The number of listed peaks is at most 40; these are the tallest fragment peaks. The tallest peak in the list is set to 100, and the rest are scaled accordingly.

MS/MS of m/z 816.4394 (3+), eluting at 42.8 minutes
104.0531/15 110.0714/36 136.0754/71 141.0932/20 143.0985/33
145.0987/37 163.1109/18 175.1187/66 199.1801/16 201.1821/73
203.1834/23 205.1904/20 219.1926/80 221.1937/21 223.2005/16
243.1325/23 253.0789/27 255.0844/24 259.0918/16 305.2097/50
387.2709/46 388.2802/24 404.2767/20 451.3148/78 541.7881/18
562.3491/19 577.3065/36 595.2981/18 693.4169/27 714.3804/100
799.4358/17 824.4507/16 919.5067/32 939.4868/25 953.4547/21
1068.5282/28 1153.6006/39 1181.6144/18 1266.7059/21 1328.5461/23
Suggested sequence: K(itraq8)LEEDYALLEDMNQK(itraq8) (prob. 0.80); (itraq8)-KLEEDYALLEDMNQK(itraq8) (prob. 0.15)
The peaks do not settle the modification site.
Source protein: Putative myosin heavy chain, non-muscle-like (C7M84_023302, A0A3R7MQU7)
Species: Penaeus vannamei
Precursor neutral mass: 2446.296 Da
Assigned peaks (best match):
104.0531/15 [immonium M] 110.0714/36 [?] 136.0754/71 [immonium Y] 141.0932/20 [?] 143.0985/33 [?]
145.0987/37 [?] 163.1109/18 [?] 175.1187/66 [?] 199.1801/16 [?] 201.1821/73 [?]
203.1834/23 [?] 205.1904/20 [?] 219.1926/80 [?] 221.1937/21 [?] 223.2005/16 [?]
243.1325/23 [?] 253.0789/27 [?] 255.0844/24 [?] 259.0918/16 [?] 305.2097/50 [?]
387.2709/46 [?] 388.2802/24 [?] 404.2767/20 [?] 451.3148/78 [y1] 541.7881/18 [b6++]
562.3491/19 [y2-NH3] 577.3065/36 [b7++] 595.2981/18 [?] 693.4169/27 [y3] 714.3804/100 [?]
799.4358/17 [?] 824.4507/16 [y4] 919.5067/32 [b5] 939.4868/25 [y5] 953.4547/21 [?]
1068.5282/28 [y6] 1153.6006/39 [b7] 1181.6144/18 [y7] 1266.7059/21 [b8] 1328.5461/23 [?]

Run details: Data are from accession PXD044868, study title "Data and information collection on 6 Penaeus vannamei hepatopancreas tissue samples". Species of origin: Penaeus vannamei. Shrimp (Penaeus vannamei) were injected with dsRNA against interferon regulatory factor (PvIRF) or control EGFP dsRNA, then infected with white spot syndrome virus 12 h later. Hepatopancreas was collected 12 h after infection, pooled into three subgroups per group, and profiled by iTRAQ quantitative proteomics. Sample details: material: hepatopancreas; treatment: white spot syndrome virus infection; time: 12 h post infection. The proteins underwent trypsin digestion. Instrument = Q Exactive HF.